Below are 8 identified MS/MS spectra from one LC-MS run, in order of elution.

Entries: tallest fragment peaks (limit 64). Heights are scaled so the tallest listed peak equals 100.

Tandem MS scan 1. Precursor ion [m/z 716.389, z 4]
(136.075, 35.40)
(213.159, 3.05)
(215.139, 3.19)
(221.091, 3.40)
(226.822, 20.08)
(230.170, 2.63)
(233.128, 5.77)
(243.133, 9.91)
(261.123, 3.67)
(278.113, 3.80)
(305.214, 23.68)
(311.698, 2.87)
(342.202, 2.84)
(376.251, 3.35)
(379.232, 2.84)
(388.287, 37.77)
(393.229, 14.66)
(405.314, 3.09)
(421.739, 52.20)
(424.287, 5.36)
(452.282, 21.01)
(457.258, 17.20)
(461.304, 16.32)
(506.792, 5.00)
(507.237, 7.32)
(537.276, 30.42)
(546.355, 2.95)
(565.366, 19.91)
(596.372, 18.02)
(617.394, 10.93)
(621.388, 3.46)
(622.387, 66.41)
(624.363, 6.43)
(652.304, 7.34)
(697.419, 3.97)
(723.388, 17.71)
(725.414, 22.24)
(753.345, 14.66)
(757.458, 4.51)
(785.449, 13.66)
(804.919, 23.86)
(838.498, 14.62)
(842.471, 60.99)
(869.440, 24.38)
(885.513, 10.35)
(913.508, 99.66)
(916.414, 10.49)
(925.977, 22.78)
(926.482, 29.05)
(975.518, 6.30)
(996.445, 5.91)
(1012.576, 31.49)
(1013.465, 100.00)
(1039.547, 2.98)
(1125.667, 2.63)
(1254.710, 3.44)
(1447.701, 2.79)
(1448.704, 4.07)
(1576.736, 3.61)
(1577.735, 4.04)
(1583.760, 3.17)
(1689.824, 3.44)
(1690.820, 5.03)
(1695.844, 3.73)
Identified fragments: 537.276: y4 | 652.304: y5 +D | 753.345: y6 +T | 916.414: y7 +Y | 1013.465: y8 +P | 507.237: y8++ | 723.388: y9++ +K(tmtpro) | 804.919: y10++ +Y | 869.440: y11++ +E | 925.977: y12++ +L | 975.518: y13++ +V | 1039.547: y15++ +GA | 452.282: b1 +(tmtpro)-F | 565.366: b2 +I | 622.387: b3 +G | 785.449: b4 +Y | 842.471: b5 +G | 913.508: b6 +A | 1012.576: b7 +V | 1125.667: b8 +L | 1254.710: b9 +E | 996.445: y8-NH3 | 424.287: a1 | 757.458: a4 | 885.513: a6 | 213.159: internal VL | 215.139: internal LE-CO | 221.091: internal GY | 233.128: internal PY-CO | 243.133: internal LE | 261.123: internal PY | 278.113: internal GYG | 342.202: internal VLE | 596.372: internal YK(tmtpro) | 725.414: internal EYK(tmtpro) | 838.498: internal LEYK(tmtpro) | 136.075: imm Y | 305.214: tag ion | 926.482: y12++ isotope
Best hit: (tmtpro)-FIGYGAVLEYK(tmtpro)PYTDTNFR - near certain, 99%
PTMs: a TMTpro tag on the N-terminus and a TMTpro tag on K11; Explained intensity: 77%; Bonds covered: 15 of 18

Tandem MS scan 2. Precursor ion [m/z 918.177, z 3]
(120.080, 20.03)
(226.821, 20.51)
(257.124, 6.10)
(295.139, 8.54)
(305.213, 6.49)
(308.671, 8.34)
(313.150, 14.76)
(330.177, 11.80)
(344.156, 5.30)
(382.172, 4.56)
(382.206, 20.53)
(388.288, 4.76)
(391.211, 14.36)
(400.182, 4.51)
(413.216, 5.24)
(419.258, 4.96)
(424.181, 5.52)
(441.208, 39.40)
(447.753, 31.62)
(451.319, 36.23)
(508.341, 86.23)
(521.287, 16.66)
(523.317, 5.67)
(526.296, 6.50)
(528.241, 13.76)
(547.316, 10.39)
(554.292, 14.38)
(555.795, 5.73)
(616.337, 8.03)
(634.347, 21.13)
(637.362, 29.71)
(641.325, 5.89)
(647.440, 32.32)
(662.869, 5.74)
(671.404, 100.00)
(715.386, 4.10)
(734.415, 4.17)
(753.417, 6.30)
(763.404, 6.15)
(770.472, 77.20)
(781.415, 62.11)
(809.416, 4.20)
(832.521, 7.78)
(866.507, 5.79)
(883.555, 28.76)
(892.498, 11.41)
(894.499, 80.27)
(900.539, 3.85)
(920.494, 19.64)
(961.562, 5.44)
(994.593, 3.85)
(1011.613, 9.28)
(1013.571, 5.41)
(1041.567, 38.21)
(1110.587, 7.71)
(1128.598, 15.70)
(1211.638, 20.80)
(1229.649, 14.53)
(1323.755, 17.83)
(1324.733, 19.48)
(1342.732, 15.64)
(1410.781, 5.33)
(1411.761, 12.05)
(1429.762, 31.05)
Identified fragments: 451.319: y1 +K(tmtpro) | 508.341: y2 +G | 671.404: y3 +Y | 770.472: y4 +V | 883.555: y5 +I | 1011.613: y6 +Q | 1323.755: y9 +PSQ | 1410.781: y10 +S | 419.258: b1 +(tmtpro)-N | 547.316: b2 +Q | 634.347: b3 +S | 781.415: b4 +F | 894.499: b5 +L | 1041.567: b6 +F | 1128.598: b7 +S | 1229.649: b8 +T | 1342.732: b9 +L | 1429.762: b10 +S | 994.593: y6-NH3 | 616.337: b3-H2O | 763.404: b4-H2O | 1110.587: b7-H2O | 1211.638: b8-H2O | 1411.761: b10-H2O | 753.417: a4 | 866.507: a5 | 1013.571: a6 | 257.124: internal QQ | 295.139: internal PSQ-H2O | 313.150: internal PSQ | 344.156: internal SQQ | 400.182: internal SPSQ | 441.208: internal PSQQ | 554.292: internal PSQQI | 120.080: imm F | 305.213: tag ion
Best hit: (tmtpro)-NQSFLFSTLSPSQQIVYGK(tmtpro) - near certain, 99%
PTMs: a TMTpro tag on the N-terminus and a TMTpro tag on K19; Explained intensity: 72%; Bonds covered: 16 of 18

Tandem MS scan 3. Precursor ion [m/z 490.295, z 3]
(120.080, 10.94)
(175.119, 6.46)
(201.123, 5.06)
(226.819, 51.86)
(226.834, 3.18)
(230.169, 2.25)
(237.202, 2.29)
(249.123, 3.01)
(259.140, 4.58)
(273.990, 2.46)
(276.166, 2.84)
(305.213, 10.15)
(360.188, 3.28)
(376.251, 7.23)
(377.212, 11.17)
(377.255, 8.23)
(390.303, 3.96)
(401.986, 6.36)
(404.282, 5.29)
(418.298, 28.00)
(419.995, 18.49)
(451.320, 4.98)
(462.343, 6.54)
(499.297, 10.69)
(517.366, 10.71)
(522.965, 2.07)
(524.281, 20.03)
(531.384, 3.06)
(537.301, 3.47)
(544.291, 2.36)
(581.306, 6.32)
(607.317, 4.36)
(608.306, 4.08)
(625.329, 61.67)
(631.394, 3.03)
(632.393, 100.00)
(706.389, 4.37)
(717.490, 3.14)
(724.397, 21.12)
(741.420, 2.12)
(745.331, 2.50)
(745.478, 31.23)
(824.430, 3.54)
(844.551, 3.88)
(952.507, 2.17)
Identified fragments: 175.119: y1 +R | 276.166: y2 +T | 377.212: y3 +T | 524.281: y4 +F | 625.329: y5 +T | 724.397: y6 +V | 952.507: y8 +DI | 418.298: b1 +(tmtpro)-L | 517.366: b2 +V | 632.393: b3 +D | 745.478: b4 +I | 844.551: b5 +V | 259.140: y2-NH3 | 360.188: y3-NH3 | 607.317: y5-H2O | 608.306: y5-NH3 | 706.389: y6-H2O | 390.303: a1 | 201.123: internal VT | 249.123: internal TF | 120.080: imm F | 305.213: tag ion
Best hit: (tmtpro)-LVDIVTFTTR - near certain, 99%
PTMs: a TMTpro tag on the N-terminus; Explained intensity: 69%; Bonds covered: 9 of 9

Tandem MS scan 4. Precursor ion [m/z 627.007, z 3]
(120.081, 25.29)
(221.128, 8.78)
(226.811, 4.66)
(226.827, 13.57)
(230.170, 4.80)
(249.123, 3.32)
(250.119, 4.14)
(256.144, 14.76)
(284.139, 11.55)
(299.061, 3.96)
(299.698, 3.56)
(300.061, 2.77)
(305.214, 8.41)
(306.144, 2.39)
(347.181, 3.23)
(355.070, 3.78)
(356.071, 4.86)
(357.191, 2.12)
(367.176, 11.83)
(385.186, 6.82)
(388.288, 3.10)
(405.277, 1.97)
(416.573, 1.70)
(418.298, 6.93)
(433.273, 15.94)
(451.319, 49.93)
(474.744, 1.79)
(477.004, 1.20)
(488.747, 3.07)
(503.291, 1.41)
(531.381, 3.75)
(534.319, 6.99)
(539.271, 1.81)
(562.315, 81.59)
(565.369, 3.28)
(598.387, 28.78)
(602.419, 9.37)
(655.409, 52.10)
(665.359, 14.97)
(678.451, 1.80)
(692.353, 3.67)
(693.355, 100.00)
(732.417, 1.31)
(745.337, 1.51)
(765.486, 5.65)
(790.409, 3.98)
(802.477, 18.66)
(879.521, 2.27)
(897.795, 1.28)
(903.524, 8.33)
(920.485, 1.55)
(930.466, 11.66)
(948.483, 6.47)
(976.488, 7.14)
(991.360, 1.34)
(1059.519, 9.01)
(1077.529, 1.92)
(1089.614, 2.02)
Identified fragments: 451.319: y1 +K(tmtpro) | 598.387: y2 +F | 299.698: y2++ | 655.409: y3 +G | 802.477: y4 +F | 903.524: y5 +T | 1089.614: y6 +W | 433.273: b1 +(tmtpro)-Q | 562.315: b2 +E | 693.355: b3 +M | 790.409: b4 +P | 976.488: b5 +W | 1077.529: b6 +T | 1059.519: b6-H2O | 405.277: a1 | 534.319: a2 | 665.359: a3 | 221.128: internal TF-CO | 249.123: internal TF | 256.144: internal PW-CO | 284.139: internal PW | 306.144: internal TFG | 367.176: internal PWT-H2O | 385.186: internal PWT | 120.081: imm F | 305.214: tag ion
Best hit: (tmtpro)-QEMPWTFGFK(tmtpro) - near certain, 99%
PTMs: a TMTpro tag on the N-terminus and a TMTpro tag on K10; Explained intensity: 80%; Bonds covered: 9 of 9

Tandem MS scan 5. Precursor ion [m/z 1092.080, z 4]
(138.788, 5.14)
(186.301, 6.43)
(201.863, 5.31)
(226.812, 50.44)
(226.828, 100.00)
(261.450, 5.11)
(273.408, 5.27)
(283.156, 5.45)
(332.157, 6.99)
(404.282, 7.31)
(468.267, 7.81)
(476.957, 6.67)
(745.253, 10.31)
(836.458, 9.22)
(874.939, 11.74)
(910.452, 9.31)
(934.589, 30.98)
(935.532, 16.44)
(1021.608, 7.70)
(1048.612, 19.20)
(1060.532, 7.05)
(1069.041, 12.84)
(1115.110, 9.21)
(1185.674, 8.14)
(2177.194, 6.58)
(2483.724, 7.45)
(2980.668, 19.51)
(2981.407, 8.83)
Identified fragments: 934.589: y6 | 1115.110: y18++ | 404.282: b1 +(tmtpro)-V | 836.458: b5 | 935.532: b6 +V | 1048.612: b7 +L | 1185.674: b8 +H | 874.939: b13++ | 910.452: b14++ +A | 1069.041: b17++ +FGL | 1060.532: b17-NH3++
Best hit: (tmtpro)-VNGFNVLHPMGYDAFGLPAEQYAIQTGVHPAITTK(tmtpro) - very likely, 90%
PTMs: a TMTpro tag on the N-terminus and a TMTpro tag on K35; Explained intensity: 35%; Bonds covered: 9 of 34

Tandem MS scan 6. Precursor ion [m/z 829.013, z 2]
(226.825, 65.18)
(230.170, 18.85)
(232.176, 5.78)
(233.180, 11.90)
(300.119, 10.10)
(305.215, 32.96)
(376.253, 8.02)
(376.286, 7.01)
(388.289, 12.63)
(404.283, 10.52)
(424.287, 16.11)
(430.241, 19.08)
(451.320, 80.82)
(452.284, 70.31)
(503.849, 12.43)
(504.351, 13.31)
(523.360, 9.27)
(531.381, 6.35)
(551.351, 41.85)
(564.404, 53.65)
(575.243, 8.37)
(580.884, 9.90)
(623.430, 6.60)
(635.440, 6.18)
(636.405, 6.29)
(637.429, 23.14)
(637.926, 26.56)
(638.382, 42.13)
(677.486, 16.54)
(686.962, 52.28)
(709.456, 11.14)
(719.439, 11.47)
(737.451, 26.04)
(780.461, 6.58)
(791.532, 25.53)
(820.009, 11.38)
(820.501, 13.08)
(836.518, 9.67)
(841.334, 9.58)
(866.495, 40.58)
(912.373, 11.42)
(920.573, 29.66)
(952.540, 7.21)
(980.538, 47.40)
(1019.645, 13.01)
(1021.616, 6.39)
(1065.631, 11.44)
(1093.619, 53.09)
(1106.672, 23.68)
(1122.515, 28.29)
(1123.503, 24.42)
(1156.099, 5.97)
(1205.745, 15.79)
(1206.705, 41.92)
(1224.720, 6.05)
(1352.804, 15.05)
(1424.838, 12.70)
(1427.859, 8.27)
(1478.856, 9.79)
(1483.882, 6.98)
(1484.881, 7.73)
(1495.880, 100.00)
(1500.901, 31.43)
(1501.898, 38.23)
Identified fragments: 451.320: y1 +K(tmtpro) | 564.404: y2 +L | 677.486: y3 +L | 791.532: y4 +N | 920.573: y5 +E | 1019.645: y6 +V | 1106.672: y7 +S | 1205.745: y8 +V | 452.284: b1 +(tmtpro)-F | 551.351: b2 +V | 638.382: b3 +S | 737.451: b4 +V | 866.495: b5 +E | 980.538: b6 +N | 1093.619: b7 +L | 1206.705: b8 +L | 719.439: b4-H2O | 424.287: a1 | 523.360: a2 | 709.456: a4 | 952.540: a6 | 1065.631: a7 | 820.009: prec-H2O++ | 820.501: prec-NH3++ | 305.215: tag ion
Best hit: (tmtpro)-FVSVENLLK(tmtpro) - near certain, 99%
PTMs: a TMTpro tag on the N-terminus and a TMTpro tag on K9; Explained intensity: 52%; Bonds covered: 8 of 8

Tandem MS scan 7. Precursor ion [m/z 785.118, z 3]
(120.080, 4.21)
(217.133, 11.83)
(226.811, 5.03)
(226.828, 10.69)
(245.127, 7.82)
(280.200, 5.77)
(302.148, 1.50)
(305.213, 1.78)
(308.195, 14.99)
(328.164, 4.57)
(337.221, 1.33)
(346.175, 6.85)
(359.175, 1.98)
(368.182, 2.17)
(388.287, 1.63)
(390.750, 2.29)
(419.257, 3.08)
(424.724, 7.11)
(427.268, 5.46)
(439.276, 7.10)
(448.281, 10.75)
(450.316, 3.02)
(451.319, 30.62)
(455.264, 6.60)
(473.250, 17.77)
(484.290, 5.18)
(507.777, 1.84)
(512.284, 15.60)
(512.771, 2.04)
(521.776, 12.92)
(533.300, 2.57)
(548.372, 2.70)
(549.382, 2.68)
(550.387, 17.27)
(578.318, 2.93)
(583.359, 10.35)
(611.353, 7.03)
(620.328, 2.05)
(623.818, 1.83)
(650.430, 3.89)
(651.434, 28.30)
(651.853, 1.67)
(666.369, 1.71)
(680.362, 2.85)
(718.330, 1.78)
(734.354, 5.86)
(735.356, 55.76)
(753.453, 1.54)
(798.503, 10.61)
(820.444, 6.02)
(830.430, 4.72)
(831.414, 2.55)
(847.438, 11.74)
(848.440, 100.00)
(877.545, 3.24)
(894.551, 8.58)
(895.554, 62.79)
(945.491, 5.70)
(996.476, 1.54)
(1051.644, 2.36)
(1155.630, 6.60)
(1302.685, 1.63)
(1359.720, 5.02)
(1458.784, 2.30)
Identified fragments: 451.319: y1 +K(tmtpro) | 550.387: y2 +V | 651.434: y3 +T | 798.503: y4 +F | 895.554: y5 +P | 448.281: y5++ | 1051.644: y7 +GV | 753.453: y11++ | 419.257: b1 +(tmtpro)-N | 533.300: b2 +N | 620.328: b3 +S | 735.356: b4 +D | 848.440: b5 +L | 945.491: b6 +P | 1155.630: b8 +PL | 1302.685: b9 +F | 1359.720: b10 +G | 1458.784: b11 +V | 390.750: y4-H2O++ | 877.545: y5-H2O | 439.276: y5-H2O++ | 718.330: b4-NH3 | 830.430: b5-H2O | 831.414: b5-NH3 | 820.444: a5 | 217.133: internal PF-CO | 245.127: internal PF | 308.195: internal LPP | 328.164: internal PFT-H2O | 346.175: internal PFT | 455.264: internal PPLF | 512.284: internal PPLFG | 611.353: internal PPLFGV | 120.080: imm F | 305.213: tag ion
Best hit: (tmtpro)-NNSDLPPLFGVPFTVK(tmtpro) - near certain, 99%
PTMs: a TMTpro tag on the N-terminus and a TMTpro tag on K16; Explained intensity: 76%; Bonds covered: 14 of 15

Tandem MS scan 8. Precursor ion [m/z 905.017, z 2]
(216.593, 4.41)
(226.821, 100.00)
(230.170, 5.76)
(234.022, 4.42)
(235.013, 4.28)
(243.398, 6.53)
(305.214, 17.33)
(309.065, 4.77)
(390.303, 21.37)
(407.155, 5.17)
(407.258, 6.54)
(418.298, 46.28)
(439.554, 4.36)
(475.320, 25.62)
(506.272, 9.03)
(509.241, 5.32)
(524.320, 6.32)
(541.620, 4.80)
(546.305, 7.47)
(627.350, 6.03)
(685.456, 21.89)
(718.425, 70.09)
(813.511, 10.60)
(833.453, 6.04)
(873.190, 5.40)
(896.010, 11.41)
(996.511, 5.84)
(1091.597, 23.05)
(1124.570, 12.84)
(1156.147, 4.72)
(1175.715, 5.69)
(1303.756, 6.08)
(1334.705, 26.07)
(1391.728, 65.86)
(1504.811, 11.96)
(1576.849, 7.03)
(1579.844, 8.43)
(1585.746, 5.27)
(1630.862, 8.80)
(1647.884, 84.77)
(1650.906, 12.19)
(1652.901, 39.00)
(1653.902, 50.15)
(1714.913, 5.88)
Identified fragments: 506.272: y4 | 718.425: y6 +LV | 833.453: y7 +D | 996.511: y8 +Y | 1124.570: y9 +Q | 1334.705: y11 +PI | 1391.728: y12 +G | 418.298: b1 +(tmtpro)-L | 475.320: b2 +G | 685.456: b4 +PI | 813.511: b5 +Q | 1091.597: b7 +YD | 1303.756: b9 +LV | 390.303: a1 | 896.010: prec-H2O++ | 407.155: internal QYD | 305.214: tag ion
Best hit: (tmtpro)-LGPIQYDLVSLMR - near certain, 99%
PTMs: a TMTpro tag on the N-terminus; Explained intensity: 48%; Bonds covered: 7 of 12

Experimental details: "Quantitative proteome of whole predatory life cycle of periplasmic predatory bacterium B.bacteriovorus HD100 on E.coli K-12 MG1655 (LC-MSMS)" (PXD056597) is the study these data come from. Species sampled: Bdellovibrio bacteriovorus HD100. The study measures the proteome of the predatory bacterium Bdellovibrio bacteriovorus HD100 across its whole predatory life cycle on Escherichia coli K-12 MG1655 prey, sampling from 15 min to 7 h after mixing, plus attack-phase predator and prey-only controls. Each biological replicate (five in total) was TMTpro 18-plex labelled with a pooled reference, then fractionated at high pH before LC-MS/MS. Experimental condition: strain: HD100 and K-12 MG1655; material: cell pellet; genotype: wild type; medium: Ca/HEPES buffer. Digest: trypsin. Acquisition instrument: Orbitrap Fusion Lumos.